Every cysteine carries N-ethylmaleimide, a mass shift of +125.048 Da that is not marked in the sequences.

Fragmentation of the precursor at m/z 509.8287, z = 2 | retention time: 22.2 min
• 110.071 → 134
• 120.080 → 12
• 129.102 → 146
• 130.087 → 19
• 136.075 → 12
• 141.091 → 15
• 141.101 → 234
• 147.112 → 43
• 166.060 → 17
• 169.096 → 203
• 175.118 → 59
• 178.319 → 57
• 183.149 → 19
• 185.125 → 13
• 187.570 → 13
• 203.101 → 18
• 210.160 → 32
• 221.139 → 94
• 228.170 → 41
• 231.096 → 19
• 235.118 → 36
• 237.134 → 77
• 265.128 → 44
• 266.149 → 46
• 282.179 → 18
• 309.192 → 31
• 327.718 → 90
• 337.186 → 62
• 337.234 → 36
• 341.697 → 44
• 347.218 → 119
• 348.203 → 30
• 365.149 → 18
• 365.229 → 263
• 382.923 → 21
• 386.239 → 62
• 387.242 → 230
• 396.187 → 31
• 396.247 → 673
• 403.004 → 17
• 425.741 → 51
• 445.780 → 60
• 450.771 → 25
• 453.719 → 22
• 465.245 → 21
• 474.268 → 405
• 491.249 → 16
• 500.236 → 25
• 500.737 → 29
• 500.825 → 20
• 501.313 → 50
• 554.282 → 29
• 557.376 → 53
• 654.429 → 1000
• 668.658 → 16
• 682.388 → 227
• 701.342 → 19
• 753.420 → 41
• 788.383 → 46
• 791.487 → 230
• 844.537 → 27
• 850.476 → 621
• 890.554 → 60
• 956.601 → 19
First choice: KVHPAIVVR [0.99]
Theoretical neutral mass: 1017.6447 Da
Error: -1.9 ppm
Bond coverage: 5 of 8
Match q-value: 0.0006
Species: Rhodotorula toruloides
Observed mass: 1017.643 Da
Residues the ladder does not order: A5-V8
Peak identities:
654.429: y6+
396.247: y7++
365.229: b3+
791.487: y7+
110.071: Imm-H
347.218: b3-H2O+
327.718: y6++
237.134: int. VH
445.780: y8++
890.554: y8+
175.118: y1+
557.376: y5+
501.313: p-NH3++
228.170: b2+
337.234: a3+
235.118: int. HP
210.160: b2-H2O+
348.203: b3-NH3+
844.537: b8+
500.825: p-H2O++
282.179: int. PAI
Probable co-eluting peptide: APPAPQAPAAK, 2+, precursor 509.79. Ions: y1+ 147.112, b2+ 169.096, b3+ 266.149, b4+ 337.186, y4+ 386.239, y7+ 682.388, y8+ 753.420, y9+ 850.476

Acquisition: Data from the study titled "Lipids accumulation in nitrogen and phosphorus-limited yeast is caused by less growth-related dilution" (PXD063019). Species in the dataset: Yarrowia lipolytica and Rhodotorula toruloides. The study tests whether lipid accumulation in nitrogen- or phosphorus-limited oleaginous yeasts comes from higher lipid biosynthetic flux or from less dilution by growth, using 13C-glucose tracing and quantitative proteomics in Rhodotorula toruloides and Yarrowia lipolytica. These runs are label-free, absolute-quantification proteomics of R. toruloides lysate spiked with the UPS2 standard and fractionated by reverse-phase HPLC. The proteins had been digested by trypsin. Acquired with HCD fragmentation.